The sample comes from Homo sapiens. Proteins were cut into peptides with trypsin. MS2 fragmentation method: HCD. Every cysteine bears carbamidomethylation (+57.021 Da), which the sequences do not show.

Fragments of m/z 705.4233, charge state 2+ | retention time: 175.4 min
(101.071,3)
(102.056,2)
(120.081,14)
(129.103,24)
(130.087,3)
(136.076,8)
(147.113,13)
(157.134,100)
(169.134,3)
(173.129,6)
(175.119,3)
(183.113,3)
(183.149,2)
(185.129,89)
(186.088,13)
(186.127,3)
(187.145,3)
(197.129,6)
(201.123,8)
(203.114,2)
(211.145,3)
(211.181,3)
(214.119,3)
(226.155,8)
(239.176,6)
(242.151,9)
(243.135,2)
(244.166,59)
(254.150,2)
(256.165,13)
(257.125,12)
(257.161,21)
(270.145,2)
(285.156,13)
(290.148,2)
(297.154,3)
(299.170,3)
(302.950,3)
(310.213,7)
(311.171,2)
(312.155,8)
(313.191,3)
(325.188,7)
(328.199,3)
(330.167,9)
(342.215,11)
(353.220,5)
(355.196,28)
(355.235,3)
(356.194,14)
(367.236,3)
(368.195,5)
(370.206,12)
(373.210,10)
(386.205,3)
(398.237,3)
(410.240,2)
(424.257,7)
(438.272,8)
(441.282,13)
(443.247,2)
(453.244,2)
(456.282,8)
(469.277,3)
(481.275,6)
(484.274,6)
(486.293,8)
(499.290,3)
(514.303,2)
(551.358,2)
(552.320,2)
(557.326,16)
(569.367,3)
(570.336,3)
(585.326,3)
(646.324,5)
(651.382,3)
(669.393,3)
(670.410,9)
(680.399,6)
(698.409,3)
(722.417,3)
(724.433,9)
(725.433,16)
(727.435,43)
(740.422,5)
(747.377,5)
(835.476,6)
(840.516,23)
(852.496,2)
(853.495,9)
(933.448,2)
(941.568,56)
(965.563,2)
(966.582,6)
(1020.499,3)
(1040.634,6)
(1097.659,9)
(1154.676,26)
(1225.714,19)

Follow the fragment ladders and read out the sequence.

Charge 2+ and m/z 705.4233 put the neutral mass of the precursor at 1408.832 Da.

y series, C-terminal residue first, counted from water plus a proton (19.018):
y1 147.113: +128.095 = K
y2 244.166: +97.053 = P
y3 373.210: +129.044 = E
y4 486.293: +113.083 = L/I
y5 557.326: +71.033 = A
y6 670.410: +113.084 = L/I
y7 727.435: +57.025 = G
y8 840.516: +113.081 = L/I
y9 941.568: +101.052 = T
y10 1040.634: +99.066 = V
y11 1097.659: +57.025 = G
y12 1154.676: +57.017 = G
y13 1225.714: +71.038 = A
Delta mass, final y ion to intact peptide (MH+): 184.13 = a gap, perhaps A + L/I

In the b series, reading runs from the N-terminus and begins at a proton (1.007):
b2 185.129: +184.122 = a gap, perhaps A + L/I
b3 256.165: +71.036 = A
b4 313.191: +57.026 = G
b5 370.206: +57.015 = G
b6 469.277: +99.071 = V
b? 740.422: +271.145 = a gap, perhaps D + R

Combined: <184.122>AGGVTLGLALEPK. These steps give only the mass of each gap. Each L may be isoleucine.

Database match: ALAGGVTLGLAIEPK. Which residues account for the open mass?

AL weighs 184.121, for the gap of 184.122.
Total: 1408.829 Da calculated, 1408.832 Da from the precursor.

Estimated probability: 99%
Matched peaks: 157.13 [a2]; 185.13 [b2]; 244.17 [y2]; 941.57 [y9]; 727.44 [y7]; 355.20 [y3-H2O]; 1154.68 [y12]; 129.10 [y1-H2O]; 840.52 [y8]; 1225.71 [y13]; 557.33 [y5]; 256.17 [b3]; 441.28 [a6]; 186.09 [internal-AGG]; 285.16 [internal-AGGV]; 147.11 [y1]; 370.21 [b5]; 342.22 [a5]; 373.21 [y3]; 670.41 [y6]; 242.15 [internal-LAG]; 1097.66 [y11]; 201.12 [internal-VT]; 486.29 [y4]; 226.16 [y2-H2O]; 1040.63 [y10]; 173.13 [internal-VT-CO]; 740.42 [b9]; 299.17 [internal-LAGG]; 183.11 [internal-VT-H2O]; 469.28 [b6]; 355.24 [internal-LGLA]; 214.12 [internal-GGV]; 313.19 [b4]; 722.42 [b9-H2O]; 130.09 [y1-NH3]; 552.32 [b7-H2O]; 102.06 [immonium E]; 243.14 [internal-IE]